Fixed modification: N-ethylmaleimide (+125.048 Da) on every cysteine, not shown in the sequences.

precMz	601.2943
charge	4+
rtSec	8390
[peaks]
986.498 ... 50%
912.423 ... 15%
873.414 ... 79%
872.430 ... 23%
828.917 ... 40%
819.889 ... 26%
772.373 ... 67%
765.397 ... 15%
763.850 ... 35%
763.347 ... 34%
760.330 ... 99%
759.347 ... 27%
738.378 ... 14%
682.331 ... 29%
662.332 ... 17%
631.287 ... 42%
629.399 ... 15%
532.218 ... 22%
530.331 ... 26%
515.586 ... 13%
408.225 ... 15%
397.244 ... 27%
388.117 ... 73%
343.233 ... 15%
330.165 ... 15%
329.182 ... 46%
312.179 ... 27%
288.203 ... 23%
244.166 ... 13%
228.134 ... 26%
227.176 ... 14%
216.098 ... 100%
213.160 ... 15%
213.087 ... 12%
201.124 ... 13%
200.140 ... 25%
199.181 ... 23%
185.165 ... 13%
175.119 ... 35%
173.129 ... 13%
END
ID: EEM(+15.99)LNLLGYNKDDIDSKFNK
P(correct): 90%
Modifications: oxidation on M3
Molecular formula: C104H164N26O37S
Calculated mass: 2401.1471 Da
Mass error: +0.4 ppm
Share of listed intensity explained: 21%
Bonds covered: 6 of 19
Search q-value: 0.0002
From protein: Protein transport protein Sec31A (Sec31, A0A0B4LEZ1)
Location: 462-481
Species: Drosophila melanogaster
Measured neutral mass: 2401.148 Da
Identified fragments:
| m/z | ion |
|---|---|
| 312.179 | y5²⁺ |
| 388.117 | b3-H2O |
| 408.225 | y3 |
| 662.332 | y11²⁺ |
| 738.378 | y6 |
| 772.373 | y13²⁺ |
| 828.917 | y14²⁺ |

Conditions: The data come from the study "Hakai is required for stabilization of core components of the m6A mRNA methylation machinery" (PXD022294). In terms of species, the sample is from Drosophila melanogaster. Sample details: strain: S2R+; material: cells; genotype: control knockdown (lacZ dsRNA). Protein cleavage by trypsin. For these measurements the instrument was Q Exactive Plus and fragmentation was done by HCD.